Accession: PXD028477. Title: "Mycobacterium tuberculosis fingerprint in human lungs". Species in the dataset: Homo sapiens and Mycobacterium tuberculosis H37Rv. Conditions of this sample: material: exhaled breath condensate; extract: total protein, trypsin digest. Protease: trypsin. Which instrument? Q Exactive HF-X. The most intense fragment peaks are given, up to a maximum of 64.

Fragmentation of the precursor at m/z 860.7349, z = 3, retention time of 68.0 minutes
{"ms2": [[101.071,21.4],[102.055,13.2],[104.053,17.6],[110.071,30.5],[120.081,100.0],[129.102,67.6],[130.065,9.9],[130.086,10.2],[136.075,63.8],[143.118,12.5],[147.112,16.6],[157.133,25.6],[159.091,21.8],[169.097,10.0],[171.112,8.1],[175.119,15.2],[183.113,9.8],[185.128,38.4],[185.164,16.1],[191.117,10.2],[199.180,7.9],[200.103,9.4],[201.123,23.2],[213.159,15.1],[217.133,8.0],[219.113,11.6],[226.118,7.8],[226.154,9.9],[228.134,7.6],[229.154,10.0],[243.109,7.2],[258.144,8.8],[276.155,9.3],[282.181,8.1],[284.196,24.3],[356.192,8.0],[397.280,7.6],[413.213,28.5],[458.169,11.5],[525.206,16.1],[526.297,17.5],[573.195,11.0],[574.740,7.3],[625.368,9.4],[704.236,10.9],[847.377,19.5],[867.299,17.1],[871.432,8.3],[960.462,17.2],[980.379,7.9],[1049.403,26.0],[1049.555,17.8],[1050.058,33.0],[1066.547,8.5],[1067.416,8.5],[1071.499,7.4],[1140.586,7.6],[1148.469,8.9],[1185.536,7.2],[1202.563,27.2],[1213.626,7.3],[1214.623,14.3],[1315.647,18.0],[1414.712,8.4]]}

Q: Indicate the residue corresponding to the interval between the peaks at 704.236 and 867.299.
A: Measured gap 163.063 versus residue mass 163.063: a match to tyrosine (Y).

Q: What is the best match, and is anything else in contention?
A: MPC(cam)AEDYLSVVLNQLC(cys)VLHEK
Confidence: 0.90

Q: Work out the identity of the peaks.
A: 101.07 is Q immonium; 102.06 is E immonium; 104.05 is M immonium; 110.07 is H immonium; 129.10 is y1-H2O+; 130.09 is y1-NH3+; 136.08 is Y immonium; 147.11 is y1+; 258.14 is y2-H2O+; 276.16 is y2+; 356.19 is int LNQ; 413.21 is y3+; 458.17 is int PC(cam)AE; 526.30 is y4+; 573.20 is int PC(cam)AED; 625.37 is y5+; 704.24 is b6+; 847.38 is y6+; 867.30 is b7+; 960.46 is y7+; 980.38 is b8+; 1049.40 is b9-H2O+; 1067.42 is b9+; 1071.50 is y8-NH3+; 1148.47 is b10-H2O+; 1185.54 is y9-NH3+; 1202.56 is y9+; 1315.65 is y10+; 1414.71 is y11+

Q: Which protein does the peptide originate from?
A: Albumin (ALB, P02768, Homo sapiens), residues 470 to 490.

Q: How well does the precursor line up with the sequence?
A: Expected m/z 860.7370; deviation -2.5 ppm.

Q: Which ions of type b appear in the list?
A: b6, b7, b8 and b9.